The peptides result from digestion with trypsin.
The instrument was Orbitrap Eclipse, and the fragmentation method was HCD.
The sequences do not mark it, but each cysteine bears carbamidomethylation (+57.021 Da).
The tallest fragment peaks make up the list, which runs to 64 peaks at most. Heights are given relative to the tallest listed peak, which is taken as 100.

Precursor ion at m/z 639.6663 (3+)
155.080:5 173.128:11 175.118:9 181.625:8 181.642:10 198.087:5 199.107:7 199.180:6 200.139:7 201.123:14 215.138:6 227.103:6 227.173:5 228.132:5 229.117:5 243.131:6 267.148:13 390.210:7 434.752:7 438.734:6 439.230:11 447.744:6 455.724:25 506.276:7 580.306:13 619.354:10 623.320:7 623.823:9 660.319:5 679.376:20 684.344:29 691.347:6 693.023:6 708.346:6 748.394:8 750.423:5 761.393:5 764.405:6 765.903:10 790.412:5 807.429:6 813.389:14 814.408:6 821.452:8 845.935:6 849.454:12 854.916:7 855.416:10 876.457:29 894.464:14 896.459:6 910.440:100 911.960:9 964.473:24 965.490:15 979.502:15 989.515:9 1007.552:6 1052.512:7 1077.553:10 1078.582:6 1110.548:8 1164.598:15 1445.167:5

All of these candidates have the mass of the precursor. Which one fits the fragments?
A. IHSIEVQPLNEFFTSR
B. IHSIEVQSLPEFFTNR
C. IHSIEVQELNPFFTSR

Answer: B
Match counts for b and y ions: 6 for A, 15 for B and 6 for C.

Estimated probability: 99%
Marked peaks:
internal SI-CO: 173.128
y1: 175.118
internal PE-CO: 199.107
internal VQ-CO: 200.139
internal SI: 201.123
internal IE-CO: 215.138
internal PE: 227.103
internal VQ: 228.132
internal EV: 229.117
internal IE: 243.131
y3: 390.210
b8-H2O++: 438.734
b8-NH3++: 439.230
b8++: 447.744
y7++: 455.724
b5: 580.306
b6: 679.376
y5: 684.344
b13++: 764.405
y13++: 790.412
b7: 807.429
y6: 813.389
b8-H2O: 876.457
b8: 894.464
y7: 910.440
b9: 1007.552
y9: 1110.548